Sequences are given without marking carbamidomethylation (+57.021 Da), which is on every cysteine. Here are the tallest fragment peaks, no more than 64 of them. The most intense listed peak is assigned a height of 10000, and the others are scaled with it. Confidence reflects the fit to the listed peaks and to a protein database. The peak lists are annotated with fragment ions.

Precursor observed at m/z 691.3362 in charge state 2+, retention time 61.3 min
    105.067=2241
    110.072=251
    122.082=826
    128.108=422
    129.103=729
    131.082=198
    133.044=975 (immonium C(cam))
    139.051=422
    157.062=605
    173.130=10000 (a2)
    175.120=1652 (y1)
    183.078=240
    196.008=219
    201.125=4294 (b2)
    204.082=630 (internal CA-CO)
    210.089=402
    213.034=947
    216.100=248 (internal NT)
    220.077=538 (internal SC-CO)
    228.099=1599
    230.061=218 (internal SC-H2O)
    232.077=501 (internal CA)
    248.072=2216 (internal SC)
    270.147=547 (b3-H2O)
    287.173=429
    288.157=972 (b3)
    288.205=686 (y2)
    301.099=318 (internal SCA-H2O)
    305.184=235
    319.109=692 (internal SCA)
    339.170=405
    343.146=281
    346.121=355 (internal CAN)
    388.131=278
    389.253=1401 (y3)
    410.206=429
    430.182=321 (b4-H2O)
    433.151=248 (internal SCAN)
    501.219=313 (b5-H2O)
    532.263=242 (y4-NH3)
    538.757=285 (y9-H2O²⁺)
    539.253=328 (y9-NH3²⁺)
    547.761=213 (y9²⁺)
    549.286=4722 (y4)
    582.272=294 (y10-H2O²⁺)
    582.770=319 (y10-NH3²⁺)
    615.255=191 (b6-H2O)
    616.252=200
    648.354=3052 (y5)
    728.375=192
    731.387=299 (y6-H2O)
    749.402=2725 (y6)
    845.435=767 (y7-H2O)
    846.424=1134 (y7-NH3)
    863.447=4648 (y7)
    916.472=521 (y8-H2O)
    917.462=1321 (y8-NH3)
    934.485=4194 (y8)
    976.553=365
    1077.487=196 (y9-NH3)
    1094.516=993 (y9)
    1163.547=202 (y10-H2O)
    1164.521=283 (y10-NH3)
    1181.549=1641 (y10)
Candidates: {"SLSCANTVCTLR": "99%"}
Calculated monoisotopic mass: 1380.6490 Da | Precursor error: +6.4 ppm | Intensity explained: 82% | Backbone bonds with an ion: 10 of 11 | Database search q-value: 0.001 | From protein: Ricinusin, putative (IscW_ISCW023901, B7QMQ5) | Organism: Ixodes scapularis | Neutral mass: 1380.658 Da | Order not fixed by the main ion series: S1-L2

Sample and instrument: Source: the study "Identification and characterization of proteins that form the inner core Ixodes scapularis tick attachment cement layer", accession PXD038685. Species in the dataset: Ixodes scapularis and Oryctolagus cuniculus. Sample conditions: extract: urea protein extract, trypsin digest. Proteolytic enzyme: trypsin. Tandem mass spectra were obtained on Q Exactive HF.